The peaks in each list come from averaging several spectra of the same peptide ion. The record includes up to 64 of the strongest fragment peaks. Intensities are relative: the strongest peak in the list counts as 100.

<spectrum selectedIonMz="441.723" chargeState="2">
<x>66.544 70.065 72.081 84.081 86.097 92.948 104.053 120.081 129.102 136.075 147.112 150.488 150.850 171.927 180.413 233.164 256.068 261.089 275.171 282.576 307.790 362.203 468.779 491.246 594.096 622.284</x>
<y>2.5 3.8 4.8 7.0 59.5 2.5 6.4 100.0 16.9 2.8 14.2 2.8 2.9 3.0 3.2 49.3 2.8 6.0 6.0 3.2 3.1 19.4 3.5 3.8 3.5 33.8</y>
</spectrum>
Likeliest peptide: FIMESGAK
Probability: 80%
Other candidates: FIMESQK, probability 10%
Identified fragments (first sequence): 120.08 [immonium F], 86.10 [immonium L/I], 233.16 [a2], 622.28 [y6], 362.20 [y4], 129.10 [y1-18], 147.11 [y1], 84.08 [immonium K-17], 104.05 [immonium M], 275.17 [y3], 261.09 [internal ME], 491.25 [y5]

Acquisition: Sample species: Mus musculus. Fragment ions were generated by HCD.